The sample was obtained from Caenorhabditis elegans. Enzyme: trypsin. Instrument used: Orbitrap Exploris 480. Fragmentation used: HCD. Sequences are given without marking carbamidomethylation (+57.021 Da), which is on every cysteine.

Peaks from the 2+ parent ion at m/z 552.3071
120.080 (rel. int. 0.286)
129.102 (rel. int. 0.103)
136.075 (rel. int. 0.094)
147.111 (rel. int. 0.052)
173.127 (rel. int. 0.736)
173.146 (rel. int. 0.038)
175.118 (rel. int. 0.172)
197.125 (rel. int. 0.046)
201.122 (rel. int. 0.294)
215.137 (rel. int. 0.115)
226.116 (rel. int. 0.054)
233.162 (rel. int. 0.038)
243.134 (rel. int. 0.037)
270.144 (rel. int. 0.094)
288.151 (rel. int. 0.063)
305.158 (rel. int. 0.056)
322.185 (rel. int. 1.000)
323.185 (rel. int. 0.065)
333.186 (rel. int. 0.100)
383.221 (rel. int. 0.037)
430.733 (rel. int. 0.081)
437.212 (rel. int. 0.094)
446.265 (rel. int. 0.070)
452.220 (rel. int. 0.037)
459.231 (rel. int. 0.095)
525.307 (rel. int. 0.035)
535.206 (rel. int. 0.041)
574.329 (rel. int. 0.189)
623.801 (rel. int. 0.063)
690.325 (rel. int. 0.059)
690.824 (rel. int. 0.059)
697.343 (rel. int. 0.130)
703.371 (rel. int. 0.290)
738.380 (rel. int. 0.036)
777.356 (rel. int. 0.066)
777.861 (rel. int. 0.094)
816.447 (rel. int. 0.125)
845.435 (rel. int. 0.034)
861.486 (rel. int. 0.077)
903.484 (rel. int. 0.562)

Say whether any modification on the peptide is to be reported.
Negative.

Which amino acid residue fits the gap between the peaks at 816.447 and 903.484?
With a residue mass of 87.032, serine (S) matches the gap of 87.037.

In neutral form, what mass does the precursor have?
1102.600 Da, calculated as (m/z − 1.00728) × 2.

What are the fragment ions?
175.12 (y1); 333.19 (y3); 446.27 (y4); 574.33 (y5); 703.37 (y6); 816.45 (y7); 903.48 (y8); 201.12 (b2); 288.15 (b3); 270.14 (b3-H2O); 383.22 (b4-H2O); 173.13 (a2); 215.14 (internal-LE-CO); 243.13 (internal-LE)

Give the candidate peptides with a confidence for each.
SLSLEQISAR
P(correct): 0.99
Alternative assignments: none

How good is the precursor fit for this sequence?
theoretical_mz=552.3064; error=+1.3 ppm.

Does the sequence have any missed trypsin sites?
No missed cleavages.